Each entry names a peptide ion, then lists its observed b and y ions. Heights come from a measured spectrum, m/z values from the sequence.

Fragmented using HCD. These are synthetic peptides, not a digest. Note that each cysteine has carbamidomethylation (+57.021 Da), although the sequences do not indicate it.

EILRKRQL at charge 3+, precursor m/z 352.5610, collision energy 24
- [132.102,4%] <y1>
- [243.134,3%] <b2>
- [350.732,50%] <y5++>
- [398.761,20%] <b6++>
- [407.275,90%] <y6++>
- [416.262,5%] <y3>
- [462.791,100%] <b7++>
- [463.817,27%] <y7++>
- [544.357,4%] <y4>

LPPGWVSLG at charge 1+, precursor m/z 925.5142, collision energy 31
- [211.144,25%] <b2>
- [365.218,5%] <b4>
- [551.298,20%] <b5>
- [650.366,34%] <b6>
- [715.377,18%] <y7>
- [737.398,18%] <b7>
- [812.430,100%] <y8>
- [850.482,15%] <b8>

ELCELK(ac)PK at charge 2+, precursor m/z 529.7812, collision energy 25
- [147.113,4%] <y1>
- [243.134,20%] <b2>
- [244.166,88%] <y2>
- [403.165,13%] <b3>
- [408.718,100%] <y6++>
- [414.271,85%] <y3>
- [465.260,11%] <y7++>
- [527.355,58%] <y4>
- [532.207,4%] <b4>
- [645.291,3%] <b5>
- [656.398,75%] <y5>
- [815.397,7%] <b6>
- [816.428,100%] <y6>

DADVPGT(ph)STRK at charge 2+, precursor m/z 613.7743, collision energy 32
- [187.071,14%] <b2>
- [302.098,100%] <b3>
- [401.167,8%] <b4>
- [404.262,1%] <y3>
- [413.695,39%] <y7++>
- [463.229,8%] <y8++>
- [491.294,6%] <y4>
- [520.742,2%] <y9++>
- [556.261,2%] <y10++>
- [826.382,58%] <y7>
- [925.450,2%] <y8>
- [1040.477,2%] <y9>